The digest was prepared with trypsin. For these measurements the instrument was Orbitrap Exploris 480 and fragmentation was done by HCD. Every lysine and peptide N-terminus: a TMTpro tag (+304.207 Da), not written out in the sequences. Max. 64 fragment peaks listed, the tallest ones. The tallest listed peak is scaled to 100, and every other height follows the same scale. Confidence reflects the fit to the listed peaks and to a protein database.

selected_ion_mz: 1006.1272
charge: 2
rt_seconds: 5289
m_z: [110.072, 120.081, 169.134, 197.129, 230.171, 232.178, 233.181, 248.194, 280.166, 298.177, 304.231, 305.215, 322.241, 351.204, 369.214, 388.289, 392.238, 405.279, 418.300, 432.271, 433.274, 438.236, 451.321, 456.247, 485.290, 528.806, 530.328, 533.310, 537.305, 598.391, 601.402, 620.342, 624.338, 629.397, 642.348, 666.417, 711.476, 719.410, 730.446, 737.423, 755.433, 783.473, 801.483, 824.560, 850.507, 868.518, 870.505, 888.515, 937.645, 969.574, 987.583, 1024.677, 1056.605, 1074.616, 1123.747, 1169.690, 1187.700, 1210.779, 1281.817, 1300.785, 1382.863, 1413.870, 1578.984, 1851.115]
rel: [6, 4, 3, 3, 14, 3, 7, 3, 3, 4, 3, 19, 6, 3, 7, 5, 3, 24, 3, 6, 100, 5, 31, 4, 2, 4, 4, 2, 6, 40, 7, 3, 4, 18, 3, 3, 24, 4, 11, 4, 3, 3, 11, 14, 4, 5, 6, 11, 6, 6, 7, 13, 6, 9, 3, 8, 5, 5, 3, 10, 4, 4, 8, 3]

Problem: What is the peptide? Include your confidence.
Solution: QPVTASVSLLIFK
Match probability: 99%

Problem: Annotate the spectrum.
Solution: imm(F) = 120.081, PV-CO internal = 169.134, PV internal = 197.129, PVT-H2O internal = 280.166, PVT internal = 298.177, intact tag = 305.215, PVTA internal = 369.214, a1 = 405.279, b1 = 433.274, y1 = 451.321, PVTAS internal = 456.247, b2 = 530.328, y2 = 598.391, a3 = 601.402, b3 = 629.397, y3 = 711.476, b4 = 730.446, b5-H2O = 783.473, b5 = 801.483, y4 = 824.560, b6-H2O = 870.505, b6 = 888.515, y5 = 937.645, b7-H2O = 969.574, b7 = 987.583, y6 = 1024.677, b8-H2O = 1056.605, b8 = 1074.616, y7 = 1123.747, b9-H2O = 1169.690, b9 = 1187.700, y8 = 1210.779, y9 = 1281.817, b10 = 1300.785, y10 = 1382.863, b11 = 1413.870, y12 = 1578.984